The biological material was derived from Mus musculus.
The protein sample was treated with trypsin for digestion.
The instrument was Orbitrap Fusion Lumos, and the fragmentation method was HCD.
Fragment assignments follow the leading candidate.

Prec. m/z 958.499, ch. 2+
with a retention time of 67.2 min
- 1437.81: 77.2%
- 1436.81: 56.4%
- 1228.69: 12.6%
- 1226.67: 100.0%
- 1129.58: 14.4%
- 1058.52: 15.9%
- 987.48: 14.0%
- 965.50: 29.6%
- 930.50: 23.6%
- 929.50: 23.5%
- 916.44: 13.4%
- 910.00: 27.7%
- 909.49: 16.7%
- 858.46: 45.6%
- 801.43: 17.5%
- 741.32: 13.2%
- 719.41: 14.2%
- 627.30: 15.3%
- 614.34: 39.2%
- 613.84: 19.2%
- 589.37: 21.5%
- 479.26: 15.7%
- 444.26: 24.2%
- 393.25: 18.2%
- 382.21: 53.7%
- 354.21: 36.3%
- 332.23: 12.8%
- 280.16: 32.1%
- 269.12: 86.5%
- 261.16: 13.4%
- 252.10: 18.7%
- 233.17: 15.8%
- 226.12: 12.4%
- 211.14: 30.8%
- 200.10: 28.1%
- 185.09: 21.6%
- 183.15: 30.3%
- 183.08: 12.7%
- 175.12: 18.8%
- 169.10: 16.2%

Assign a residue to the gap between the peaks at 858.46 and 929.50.
The interval measures 71.04 and matches alanine (A), residue mass 71.04.

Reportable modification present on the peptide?
Yes (phosphorylation on S3).

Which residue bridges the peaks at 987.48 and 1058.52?
The match is alanine (A): gap 71.04, residue mass 71.04.

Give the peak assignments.
- 183.08: b2-NH3
- 183.15: internal LP-CO
- 185.09: internal PS
- 200.10: b2
- 211.14: internal LP
- 226.12: internal AGP
- 269.12: b3-H3PO4
- 332.23: y3
- 382.21: b4-H3PO4
- 479.26: b5-H3PO4
- 589.37: y6
- 613.84: y13^2+
- 801.43: y8
- 858.46: y9
- 929.50: y10
- 987.48: b9
- 1058.52: b10
- 1226.67: y13
- 1436.81: y15
- 1437.81: y15 iso1

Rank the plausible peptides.
AQS(+79.97)LPLPSLAGPDASVGKK
Reliability: very strong

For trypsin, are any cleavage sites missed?
The enzyme failed to cut after K18, giving a count of 1.

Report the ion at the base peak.
That peak, m/z 1226.67, is y13: the last 13 residues (PSLAGPDASVGKK), charge 1+.

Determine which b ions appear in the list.
b2, b9 and b10.

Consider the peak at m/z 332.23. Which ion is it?
That peak, m/z 332.23, is y3: the last 3 residues (GKK), charge 1+.